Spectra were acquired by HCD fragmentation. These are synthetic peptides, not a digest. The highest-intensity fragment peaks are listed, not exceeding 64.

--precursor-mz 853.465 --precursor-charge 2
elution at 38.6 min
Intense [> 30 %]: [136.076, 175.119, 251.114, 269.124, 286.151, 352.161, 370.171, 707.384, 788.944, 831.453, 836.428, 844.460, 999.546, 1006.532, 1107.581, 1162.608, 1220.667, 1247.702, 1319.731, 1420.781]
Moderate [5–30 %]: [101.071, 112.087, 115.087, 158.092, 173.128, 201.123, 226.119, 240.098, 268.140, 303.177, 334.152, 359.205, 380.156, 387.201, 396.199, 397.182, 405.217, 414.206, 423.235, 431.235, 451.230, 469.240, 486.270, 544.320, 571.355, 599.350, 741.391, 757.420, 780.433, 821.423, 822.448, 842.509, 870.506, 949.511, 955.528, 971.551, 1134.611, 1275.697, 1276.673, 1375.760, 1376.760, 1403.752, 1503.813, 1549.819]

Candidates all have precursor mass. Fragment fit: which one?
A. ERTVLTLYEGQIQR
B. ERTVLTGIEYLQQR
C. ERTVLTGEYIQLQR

(B)
Compare the matched b and y ions: 15 for A, 23 for B and 17 for C.

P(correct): 99%
Fragment assignments: y1 = 175.12 | y2 = 303.18 | y3 = 431.24 | y4 = 544.32 | y5 = 707.38 | y6 = 836.43 | y7 = 949.51 | y8 = 1006.53 | y9 = 1107.58 | y10 = 1220.67 | y11 = 1319.73 | y12 = 1420.78 | y13(2+) = 788.94 | b2 = 286.15 | b3 = 387.20 | b4 = 486.27 | b5 = 599.35 | b7 = 757.42 | b8 = 870.51 | b9 = 999.55 | b10 = 1162.61 | b11 = 1275.70 | b12 = 1403.75 | y1-NH3 = 158.09 | y3-NH3 = 414.21 | y13-NH3(2+) = 780.43 | b2-H2O = 268.14 | b2-NH3 = 269.12 | b3-NH3 = 370.17 | b4-NH3 = 469.24 | a3 = 359.21 | a5 = 571.36 | a8 = 842.51 | a9 = 971.55 | a10 = 1134.61 | a11 = 1247.70 | a12 = 1375.76 | prec-H2O(2+) = 844.46 | int(TV-CO) = 173.13 | int(TV) = 201.12 | imm(Q) = 101.07 | imm(R-NH3) = 112.09 | imm(Y) = 136.08 | a12+i = 1376.76